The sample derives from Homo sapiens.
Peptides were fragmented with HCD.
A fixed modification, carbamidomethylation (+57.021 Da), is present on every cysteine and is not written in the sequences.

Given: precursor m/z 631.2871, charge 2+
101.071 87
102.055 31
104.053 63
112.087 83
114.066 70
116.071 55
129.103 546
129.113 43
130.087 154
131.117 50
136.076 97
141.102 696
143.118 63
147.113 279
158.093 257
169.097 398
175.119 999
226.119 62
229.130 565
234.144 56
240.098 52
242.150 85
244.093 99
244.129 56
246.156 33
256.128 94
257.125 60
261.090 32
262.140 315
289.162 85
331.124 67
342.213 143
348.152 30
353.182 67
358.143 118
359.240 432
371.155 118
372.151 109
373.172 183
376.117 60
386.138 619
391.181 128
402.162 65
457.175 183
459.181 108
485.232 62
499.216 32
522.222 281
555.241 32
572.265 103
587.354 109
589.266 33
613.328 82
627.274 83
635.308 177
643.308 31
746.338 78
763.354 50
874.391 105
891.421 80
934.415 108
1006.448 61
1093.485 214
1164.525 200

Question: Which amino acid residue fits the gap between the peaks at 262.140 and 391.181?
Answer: The distance between the peaks is 129.041, which fits the residue mass of glutamate (E), 129.043.

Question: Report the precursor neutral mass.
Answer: Subtract 1.00728 from the m/z and multiply the result by 2: 1260.560 Da.

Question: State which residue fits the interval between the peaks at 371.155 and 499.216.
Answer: The separation is 128.061, consistent with glutamine (Q) at residue mass 128.059.

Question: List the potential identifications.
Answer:
- PASDQQLMEDK: 90%

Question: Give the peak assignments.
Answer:
mz,ion
141.102,a2+
129.103,y1-H2O+
169.097,b2+
262.140,y2+
522.222,y4+
147.113,y1+
1093.485,y9+
1164.525,y10+
373.172,y3-H2O+
635.308,y5+
130.087,y1-NH3+
391.181,y3+
371.155,b4+
372.151,int. DQQ
459.181,int. SDQQ
874.391,y7-NH3+
256.128,b3+
101.071,imm(Q)
627.274,b6+
891.421,y7+
746.338,y6-NH3+
331.124,int. SDQ
402.162,int. ASDQ
104.053,imm(M)
1006.448,y8+
376.117,int. MED
244.129,y2-H2O+
499.216,b5+
102.055,imm(E)

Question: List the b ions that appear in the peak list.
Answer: b2, b3, b4, b5 and b6.

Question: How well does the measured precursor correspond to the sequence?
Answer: By calculation the m/z is 631.2901, which means an error of -4.7 ppm.